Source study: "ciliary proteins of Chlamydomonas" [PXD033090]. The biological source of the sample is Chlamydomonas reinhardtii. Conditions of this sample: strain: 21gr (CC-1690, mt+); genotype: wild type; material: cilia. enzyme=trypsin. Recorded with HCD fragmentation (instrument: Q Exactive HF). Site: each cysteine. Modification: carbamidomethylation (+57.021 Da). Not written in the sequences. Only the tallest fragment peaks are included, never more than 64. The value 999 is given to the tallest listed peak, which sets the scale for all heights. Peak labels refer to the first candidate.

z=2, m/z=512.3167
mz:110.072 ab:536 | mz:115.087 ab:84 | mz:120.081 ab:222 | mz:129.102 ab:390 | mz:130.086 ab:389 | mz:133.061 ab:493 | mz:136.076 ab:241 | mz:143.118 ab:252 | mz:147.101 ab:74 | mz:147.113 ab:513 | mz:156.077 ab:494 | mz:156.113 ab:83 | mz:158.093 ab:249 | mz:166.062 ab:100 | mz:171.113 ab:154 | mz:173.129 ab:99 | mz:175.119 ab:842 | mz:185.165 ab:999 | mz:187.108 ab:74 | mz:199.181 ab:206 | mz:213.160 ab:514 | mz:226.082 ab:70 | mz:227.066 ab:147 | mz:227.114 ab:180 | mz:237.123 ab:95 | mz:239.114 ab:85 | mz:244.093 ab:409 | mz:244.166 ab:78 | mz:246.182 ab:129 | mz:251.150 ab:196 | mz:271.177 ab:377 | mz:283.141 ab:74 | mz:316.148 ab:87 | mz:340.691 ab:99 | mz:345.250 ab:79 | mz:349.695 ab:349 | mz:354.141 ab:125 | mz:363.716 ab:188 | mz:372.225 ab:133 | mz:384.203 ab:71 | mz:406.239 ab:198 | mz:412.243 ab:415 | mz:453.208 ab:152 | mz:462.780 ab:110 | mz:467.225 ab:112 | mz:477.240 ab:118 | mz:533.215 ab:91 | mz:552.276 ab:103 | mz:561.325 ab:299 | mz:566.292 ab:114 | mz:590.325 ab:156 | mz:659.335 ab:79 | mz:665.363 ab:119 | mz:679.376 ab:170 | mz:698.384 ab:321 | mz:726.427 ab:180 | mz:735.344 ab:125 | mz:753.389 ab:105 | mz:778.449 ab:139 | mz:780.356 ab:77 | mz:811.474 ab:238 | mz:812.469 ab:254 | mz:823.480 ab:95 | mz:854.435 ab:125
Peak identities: 147.11 [y_1] | 246.18 [y_2] | 345.25 [y_3] | 561.33 [y_5] | 698.38 [y_6] | 349.70 [y_6^2] | 811.47 [y_7] | 406.24 [y_7^2] | 462.78 [y_8^2] | 213.16 [b_2] | 679.38 [b_6] | 778.45 [b_7] | 129.10 [y_1-H2O] | 130.09 [y_1-NH3] | 340.69 [y_6-H2O^2] | 185.17 [a_2] | 354.14 [internal-HTD] | 453.21 [internal-HTDV] | 467.23 [internal-LHTD] | 110.07 [Imm-H]
Best hit: VLLHTDVVK (prob. 0.99)
Modifications: none; Chemical formula: C47H82N12O13; Share of listed intensity explained: 42%; Bonds covered: 7 of 8; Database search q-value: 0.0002; Source protein: Guanosine nucleotide diphosphate dissociation inhibitor (CHLRE_09g388467v5, A8J146); Protein positions: 89-97; Taxon: Chlamydomonas reinhardtii; Residues the ladder does not order: T5-D6